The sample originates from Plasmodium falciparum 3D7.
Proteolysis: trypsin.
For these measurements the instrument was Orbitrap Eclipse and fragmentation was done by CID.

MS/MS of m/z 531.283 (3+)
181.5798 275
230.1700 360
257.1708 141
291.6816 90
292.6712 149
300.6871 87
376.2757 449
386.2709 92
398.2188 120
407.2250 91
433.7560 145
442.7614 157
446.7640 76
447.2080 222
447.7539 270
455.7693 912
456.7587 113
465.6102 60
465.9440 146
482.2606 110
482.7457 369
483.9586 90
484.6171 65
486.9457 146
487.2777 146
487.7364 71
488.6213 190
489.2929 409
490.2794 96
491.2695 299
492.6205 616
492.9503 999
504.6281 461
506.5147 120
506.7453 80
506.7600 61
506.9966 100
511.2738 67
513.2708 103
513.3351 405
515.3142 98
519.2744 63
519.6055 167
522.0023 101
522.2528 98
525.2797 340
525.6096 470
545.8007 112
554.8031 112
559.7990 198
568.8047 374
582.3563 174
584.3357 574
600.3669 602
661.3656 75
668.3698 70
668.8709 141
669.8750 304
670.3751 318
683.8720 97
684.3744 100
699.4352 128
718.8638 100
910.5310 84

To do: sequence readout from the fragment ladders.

Converting the precursor at m/z 531.283 (3+) to neutral mass gives 1590.827 Da.

y series, reading in from the C-terminus, initial value water plus a proton (19.018):
y1 376.2757: +357.2579 = K(+229.16)
y2 513.3351: +137.0594 = H
y3 600.3669: +87.0318 = S
y4 699.4352: +99.0683 = V
y6 910.5310: +211.0958 = a gap, perhaps N + P
Subtracting the last y ion from MH+: 681.30 = residues not identified by this step

b series from the N-terminal end, starting value H+ (1.007):
b1 386.2709: +385.2636 = R with the terminal +229.16
b2 515.3142: +129.0433 = E

Joining the ladders at b 515.3142 and y 910.5310: 167.00 = S(+79.97)

These singly charged ions give only part of the sequence: (tmt)-RES(ph)[gap 211.0958]VSHK(tmt).

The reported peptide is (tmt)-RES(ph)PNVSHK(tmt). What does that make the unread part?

211.0958 = PN (calculated 211.096)
The peptide's calculated mass is 1590.829 Da.

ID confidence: very high
Fragment annotation:
455.77,y6++
600.37,y3
584.34,b3-H3PO4
525.61,parent-NH3+++
376.28,y1
513.34,y2
230.17,whole tag
525.28,parent-H2O+++
491.27,b7-H3PO4++
447.75,b6-H3PO4++
447.21,b5++
559.80,b8-H3PO4++
582.36,y3-H2O
292.67,b3-H3PO4++
257.17,y2++
699.44,y4
398.22,b5-H3PO4++
554.80,y8-H3PO4++
515.31,b2
490.28,y7-H3PO4++
386.27,b1
291.68,y3-H2O++
300.69,y3++
910.53,y6
446.76,y6-H2O++
487.74,b6-H2O++